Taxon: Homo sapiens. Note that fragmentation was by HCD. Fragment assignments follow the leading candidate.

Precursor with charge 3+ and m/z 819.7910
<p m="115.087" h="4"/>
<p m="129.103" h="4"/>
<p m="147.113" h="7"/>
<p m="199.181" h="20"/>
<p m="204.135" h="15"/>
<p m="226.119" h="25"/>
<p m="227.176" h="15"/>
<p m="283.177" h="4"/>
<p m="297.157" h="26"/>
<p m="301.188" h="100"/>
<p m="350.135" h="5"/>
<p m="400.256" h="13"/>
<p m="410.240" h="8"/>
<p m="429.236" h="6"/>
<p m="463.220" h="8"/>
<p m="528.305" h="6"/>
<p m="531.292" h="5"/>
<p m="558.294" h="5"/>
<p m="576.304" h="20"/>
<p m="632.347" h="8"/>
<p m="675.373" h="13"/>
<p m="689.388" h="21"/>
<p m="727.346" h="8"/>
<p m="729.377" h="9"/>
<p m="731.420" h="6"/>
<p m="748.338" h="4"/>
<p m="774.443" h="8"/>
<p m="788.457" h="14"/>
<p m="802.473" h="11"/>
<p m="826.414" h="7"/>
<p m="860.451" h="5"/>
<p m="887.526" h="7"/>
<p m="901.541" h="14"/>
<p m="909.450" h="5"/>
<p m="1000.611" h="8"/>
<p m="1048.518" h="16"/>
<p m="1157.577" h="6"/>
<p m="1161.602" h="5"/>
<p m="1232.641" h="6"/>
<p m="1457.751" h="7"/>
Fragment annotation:
mz,ion
147.113,y1 +K
204.135,y2 +G
301.188,y3 +P
400.256,y4 +V
531.292,y5 +M
632.347,y6 +T
731.420,y7 +V
860.451,y8 +E
1048.518,y10 +GM
1161.602,y11 +L
1232.641,y12 +A
1457.751,y14 +PQ
729.377,y14^2
227.176,b2 +II
576.304,b5 +FSD
689.388,b6 +I
802.473,b7 +L
901.541,b8 +V
1000.611,b9 +V
129.103,y1-H2O
283.177,y3-H2O
558.294,b5-H2O
199.181,a2
226.119,internal-PQ
297.157,internal-PQA
350.135,internal-FSD
410.240,internal-PQAL
429.236,internal-SDIL
463.220,internal-IFSD
Match: IIFSDILVVPQALGMEVTMVPGK
Conf.: confident
PTMs: none
Monoisotopic mass: 2456.3423 Da
Protein match: Uroporphyrinogen decarboxylase (UROD, P06132)
Protein positions: 82-104
Observed mass: 2456.351 Da